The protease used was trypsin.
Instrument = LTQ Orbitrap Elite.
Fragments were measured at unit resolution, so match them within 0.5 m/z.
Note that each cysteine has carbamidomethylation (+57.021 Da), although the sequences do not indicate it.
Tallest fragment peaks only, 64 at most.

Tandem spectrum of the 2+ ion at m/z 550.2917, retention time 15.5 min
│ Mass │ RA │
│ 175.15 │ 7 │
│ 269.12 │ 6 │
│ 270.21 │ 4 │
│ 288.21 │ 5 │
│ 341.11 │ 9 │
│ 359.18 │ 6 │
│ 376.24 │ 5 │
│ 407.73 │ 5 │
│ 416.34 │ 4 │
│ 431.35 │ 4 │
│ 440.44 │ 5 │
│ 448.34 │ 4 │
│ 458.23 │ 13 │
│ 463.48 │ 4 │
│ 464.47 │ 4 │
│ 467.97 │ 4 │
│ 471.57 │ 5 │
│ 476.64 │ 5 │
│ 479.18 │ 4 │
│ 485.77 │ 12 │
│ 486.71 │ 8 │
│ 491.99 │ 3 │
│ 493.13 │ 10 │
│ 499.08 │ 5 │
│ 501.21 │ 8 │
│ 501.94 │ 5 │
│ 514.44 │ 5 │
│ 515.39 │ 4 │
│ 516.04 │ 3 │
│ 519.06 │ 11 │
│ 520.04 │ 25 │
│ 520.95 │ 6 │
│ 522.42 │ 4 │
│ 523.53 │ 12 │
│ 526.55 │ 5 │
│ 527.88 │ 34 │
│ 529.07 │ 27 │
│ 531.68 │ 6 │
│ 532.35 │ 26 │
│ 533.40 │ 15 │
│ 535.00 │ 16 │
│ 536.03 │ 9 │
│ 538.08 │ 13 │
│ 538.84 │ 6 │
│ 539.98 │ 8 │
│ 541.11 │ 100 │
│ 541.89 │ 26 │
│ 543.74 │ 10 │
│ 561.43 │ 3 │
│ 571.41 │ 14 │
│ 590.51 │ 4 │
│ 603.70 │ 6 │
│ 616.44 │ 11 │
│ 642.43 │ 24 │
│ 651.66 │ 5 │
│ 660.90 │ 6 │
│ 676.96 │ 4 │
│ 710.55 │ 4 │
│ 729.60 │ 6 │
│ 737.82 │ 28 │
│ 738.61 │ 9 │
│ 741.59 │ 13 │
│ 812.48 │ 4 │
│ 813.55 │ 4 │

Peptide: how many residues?
11 amino acid residues.

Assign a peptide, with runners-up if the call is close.
DATAVAPEVAR
Chance of being right: 0.99
Other contenders: -

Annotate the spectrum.
175.15 is y1, 288.21 is b3, 341.11 is b4-H2O, 359.18 is b4, 458.23 is b5, 493.13 is y10++, 541.11 is precursor-H2O++, 571.41 is y5, 642.43 is y6, 741.59 is y7, 812.48 is y8

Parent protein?
Uncharacterized protein (Tb09.160.4750, Q38ET1), residues 383 to 393.